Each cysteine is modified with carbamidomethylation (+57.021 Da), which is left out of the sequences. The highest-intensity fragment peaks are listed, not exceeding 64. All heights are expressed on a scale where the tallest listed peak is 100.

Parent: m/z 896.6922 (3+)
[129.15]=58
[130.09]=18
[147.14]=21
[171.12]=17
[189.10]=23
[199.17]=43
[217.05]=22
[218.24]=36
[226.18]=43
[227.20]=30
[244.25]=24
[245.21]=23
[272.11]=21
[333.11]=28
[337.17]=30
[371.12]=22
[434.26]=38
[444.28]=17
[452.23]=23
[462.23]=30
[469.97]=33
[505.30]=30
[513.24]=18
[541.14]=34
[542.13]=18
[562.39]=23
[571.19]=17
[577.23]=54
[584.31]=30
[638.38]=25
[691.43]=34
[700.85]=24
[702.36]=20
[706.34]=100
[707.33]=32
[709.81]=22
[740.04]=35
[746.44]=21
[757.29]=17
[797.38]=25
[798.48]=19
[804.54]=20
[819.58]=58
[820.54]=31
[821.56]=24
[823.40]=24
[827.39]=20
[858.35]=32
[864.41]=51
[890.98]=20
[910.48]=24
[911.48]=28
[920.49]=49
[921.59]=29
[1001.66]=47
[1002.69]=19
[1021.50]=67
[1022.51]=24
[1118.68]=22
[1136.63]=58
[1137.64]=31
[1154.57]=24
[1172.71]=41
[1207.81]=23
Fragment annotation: none made
Peptide matches: no peptide assigned
Neutral mass: 2687.055 Da

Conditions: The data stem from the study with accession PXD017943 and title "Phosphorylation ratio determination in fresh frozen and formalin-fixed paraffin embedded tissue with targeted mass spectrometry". Sample species: Homo sapiens. Sample details: material: fresh frozen brain tissue; clinical group: normal brain. The data come from Orbitrap Fusion Lumos. Low-resolution MS/MS; allow 0.5 m/z on fragment masses.